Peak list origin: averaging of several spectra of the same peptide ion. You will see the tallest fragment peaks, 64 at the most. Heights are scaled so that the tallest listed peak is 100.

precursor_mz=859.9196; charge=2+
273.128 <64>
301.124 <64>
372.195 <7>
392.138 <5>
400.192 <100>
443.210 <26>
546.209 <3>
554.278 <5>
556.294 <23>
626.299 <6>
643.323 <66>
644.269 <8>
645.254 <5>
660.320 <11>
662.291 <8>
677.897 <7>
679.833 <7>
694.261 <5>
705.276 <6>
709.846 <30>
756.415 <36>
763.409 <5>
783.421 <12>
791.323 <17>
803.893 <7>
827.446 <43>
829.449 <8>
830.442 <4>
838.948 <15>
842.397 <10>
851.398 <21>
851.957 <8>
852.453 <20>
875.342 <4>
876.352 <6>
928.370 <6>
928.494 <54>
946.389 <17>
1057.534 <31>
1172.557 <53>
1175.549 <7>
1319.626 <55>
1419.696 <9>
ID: NWVFDETALSLHMR, almost certain
PTMs: none | Share of listed intensity explained: 83% | Bonds covered: 10 of 13
Peak identities: y(3) +HMR 443.210; y(4) +L 556.294; y(5) +S 643.323; y(6) +L 756.415; y(7) +A 827.446; y(8) +T 928.494; y(9) +E 1057.534; y(10) +D 1172.557; y(11) +F 1319.626; y(11)^2 660.320; y(12)^2 +V 709.846; b(2) +NW 301.124; b(3) +V 400.192; b(5) +FD 662.291; b(6) +E 791.323; y(5)-NH3 626.299; b(5)-H2O 644.269; b(5)-NH3 645.254; b(7)-NH3 875.342; b(8)-NH3 946.389; a(2) 273.128; a(3) 372.195; precursor-NH3^2 851.398; int FDE 392.138

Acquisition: The sample was sourced from Zea mays. The experiment used CID for fragmentation.